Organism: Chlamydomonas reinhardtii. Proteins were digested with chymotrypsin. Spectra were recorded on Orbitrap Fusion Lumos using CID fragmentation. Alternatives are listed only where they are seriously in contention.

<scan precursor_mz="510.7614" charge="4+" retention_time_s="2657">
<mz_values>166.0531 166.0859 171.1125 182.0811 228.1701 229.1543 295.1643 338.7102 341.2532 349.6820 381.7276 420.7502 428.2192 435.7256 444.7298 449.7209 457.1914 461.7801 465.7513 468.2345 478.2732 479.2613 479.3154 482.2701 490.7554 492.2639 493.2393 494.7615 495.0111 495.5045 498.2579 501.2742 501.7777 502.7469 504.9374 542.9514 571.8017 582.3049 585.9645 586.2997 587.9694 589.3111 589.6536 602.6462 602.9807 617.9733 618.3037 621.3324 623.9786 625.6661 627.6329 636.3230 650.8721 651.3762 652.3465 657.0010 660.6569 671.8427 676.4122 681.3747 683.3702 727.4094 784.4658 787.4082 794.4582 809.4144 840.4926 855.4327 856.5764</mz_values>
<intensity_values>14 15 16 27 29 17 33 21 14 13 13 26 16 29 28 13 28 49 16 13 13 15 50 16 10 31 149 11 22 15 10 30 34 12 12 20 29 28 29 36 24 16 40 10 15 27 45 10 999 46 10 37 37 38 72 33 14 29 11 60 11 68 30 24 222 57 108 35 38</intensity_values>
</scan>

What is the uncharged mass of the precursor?
Take the m/z, subtract 1.00728, multiply what remains by 4, and you get 2039.016 Da.

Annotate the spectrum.
y_1 at 166.0531, b_2 at 171.1125, b_6++ at 349.6820, b_8++ at 449.7209, y_16++++ at 468.2345, precursor-CH4SO++++ at 494.7615, precursor-CH4SO++++ M+1 at 495.0111, y_14+++ at 542.9514, y_10++ at 571.8017, b_11-H2O++ at 582.3049, y_15+++ at 585.9645, y_15+++ M+1 at 586.2997, b_16+++ at 587.9694, y_16+++ at 623.9786, b_17+++ at 625.6661, y_11++ at 636.3230, y_17+++ at 657.0010, y_12++ at 671.8427

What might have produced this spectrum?
AVNERQAEALVRSHEALM(ox)
Match confidence: 0.98
Also possible: nothing close